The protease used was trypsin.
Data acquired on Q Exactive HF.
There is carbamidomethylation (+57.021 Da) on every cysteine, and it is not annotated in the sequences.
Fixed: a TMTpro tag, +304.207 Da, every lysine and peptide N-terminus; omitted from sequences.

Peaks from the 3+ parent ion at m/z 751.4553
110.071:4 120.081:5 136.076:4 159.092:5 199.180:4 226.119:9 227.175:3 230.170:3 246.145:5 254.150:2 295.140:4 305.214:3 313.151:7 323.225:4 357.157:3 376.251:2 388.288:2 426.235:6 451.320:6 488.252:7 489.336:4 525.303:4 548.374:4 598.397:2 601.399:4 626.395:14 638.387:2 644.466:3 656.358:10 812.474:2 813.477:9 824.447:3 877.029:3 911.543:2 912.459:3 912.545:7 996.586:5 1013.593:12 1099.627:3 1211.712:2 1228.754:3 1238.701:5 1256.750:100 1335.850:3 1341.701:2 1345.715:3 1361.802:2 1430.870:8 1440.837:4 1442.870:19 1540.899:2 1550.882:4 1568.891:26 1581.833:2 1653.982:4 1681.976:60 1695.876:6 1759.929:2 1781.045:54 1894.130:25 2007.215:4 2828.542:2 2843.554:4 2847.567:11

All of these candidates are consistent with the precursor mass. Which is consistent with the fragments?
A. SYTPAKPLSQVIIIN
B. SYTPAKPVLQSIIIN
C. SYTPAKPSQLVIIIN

It is C, SYTPAKPSQLVIIIN. How many b and y ions does each candidate match? 8 for A, 7 for B and 10 for C.

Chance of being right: 0.99
Peak labels: {"y2 +IN": 246.145, "b3 +SYT": 656.358, "b5 +PA": 824.447, "b6 +K": 1256.750, "b8 +PS": 1440.837, "b9 +Q": 1568.891, "b10 +L": 1681.976, "b11 +V": 1781.045, "b12 +I": 1894.130, "b13 +I": 2007.215, "b9-H2O": 1550.882, "a6": 1228.754, "a9": 1540.899, "a10": 1653.982, "internal II-CO": 199.180, "internal II": 227.175, "internal PSQ-H2O": 295.140, "internal PSQ": 313.151, "internal PSQL": 426.235, "internal PSQLV": 525.303, "internal PAK": 601.399, "internal PSQLVI": 638.387, "imm(Y)": 136.076, "whole tag": 305.214}